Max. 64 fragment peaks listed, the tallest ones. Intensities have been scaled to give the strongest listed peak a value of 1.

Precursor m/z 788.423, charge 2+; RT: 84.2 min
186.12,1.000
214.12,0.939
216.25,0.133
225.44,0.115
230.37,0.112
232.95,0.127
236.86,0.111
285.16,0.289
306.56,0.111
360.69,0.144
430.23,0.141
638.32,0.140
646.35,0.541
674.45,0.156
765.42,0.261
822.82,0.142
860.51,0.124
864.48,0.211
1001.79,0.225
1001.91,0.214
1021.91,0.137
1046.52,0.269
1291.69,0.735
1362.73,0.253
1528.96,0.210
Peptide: NVAPDSKVETFAAVK
Match confidence: 90%
Alternative assignments: none in contention
Theoretical neutral mass: 1574.8304 Da
Bonds covered: 4 of 14
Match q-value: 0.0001
Protein's organism: Chlorobaculum tepidum
Precursor neutral mass: 1574.831 Da
Explained peaks: 765.42 = y7; 864.48 = y8; 1291.69 = y12; 646.35 = y12++; 1362.73 = y13; 214.12 = b2; 285.16 = b3; 186.12 = a2; 430.23 = int(DSKV)

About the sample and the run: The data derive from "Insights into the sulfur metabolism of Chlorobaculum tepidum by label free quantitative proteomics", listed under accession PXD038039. Derived from Chlorobaculum tepidum TLS. Sample conditions: material: whole cell lysate; time: 20 hours post incubation. The proteins underwent trypsin digestion. Fragmentation method: HCD.